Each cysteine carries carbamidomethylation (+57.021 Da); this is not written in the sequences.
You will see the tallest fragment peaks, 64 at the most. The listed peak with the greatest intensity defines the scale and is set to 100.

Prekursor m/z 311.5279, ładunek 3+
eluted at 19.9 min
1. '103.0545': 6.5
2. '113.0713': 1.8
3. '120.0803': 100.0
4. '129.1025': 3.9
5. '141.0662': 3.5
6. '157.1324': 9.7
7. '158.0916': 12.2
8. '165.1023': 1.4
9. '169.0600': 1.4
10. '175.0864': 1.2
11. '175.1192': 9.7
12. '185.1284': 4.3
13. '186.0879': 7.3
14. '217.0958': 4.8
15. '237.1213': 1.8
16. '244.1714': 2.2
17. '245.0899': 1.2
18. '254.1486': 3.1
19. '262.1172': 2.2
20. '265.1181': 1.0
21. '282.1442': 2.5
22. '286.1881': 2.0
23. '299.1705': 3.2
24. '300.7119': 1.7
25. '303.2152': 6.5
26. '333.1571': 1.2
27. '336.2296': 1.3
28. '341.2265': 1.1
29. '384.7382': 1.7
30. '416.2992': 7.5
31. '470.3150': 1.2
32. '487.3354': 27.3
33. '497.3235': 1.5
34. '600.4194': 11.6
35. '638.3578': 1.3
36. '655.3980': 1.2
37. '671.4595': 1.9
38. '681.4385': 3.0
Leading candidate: FNALAIKR (confident)
Mods: none
Chemical formula: C43H73N13O10
Calculated monoisotopic mass: 931.5603 Da
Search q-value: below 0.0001
Protein: Small ribosomal subunit protein uS13c (RPS13, P42732)
Location: 117-124
Taxon: Arabidopsis thaliana
Measured neutral mass: 931.562 Da
Order taken from the database: F1-N2
Fragment matches: 120.0803 (Imm-F); 157.1324 (int(AL-CO)); 158.0916 (y1-NH3); 175.1192 (y1); 185.1284 (int(AL)); 186.0879 (int(NA)); 244.1714 (y4^2); 245.0899 (b2-NH3); 262.1172 (b2); 286.1881 (y2-NH3); 299.1705 (int(NAL)); 300.7119 (y5^2); 303.2152 (y2); 333.1571 (b3); 336.2296 (y6^2); 384.7382 (y7-NH3^2); 416.2992 (y3); 470.3150 (y4-NH3); 487.3354 (y4); 600.4194 (y5); 671.4595 (y6)

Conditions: The sample was prepared from Arabidopsis thaliana. Sample details: strain: Col-0; material: seedling nuclei; time: 15-day-old seedlings; medium: MS medium with 1% sucrose; extract: nuclear protein extract. Protein digestion was performed with trypsin. Tandem mass spectra were obtained on Q Exactive Plus.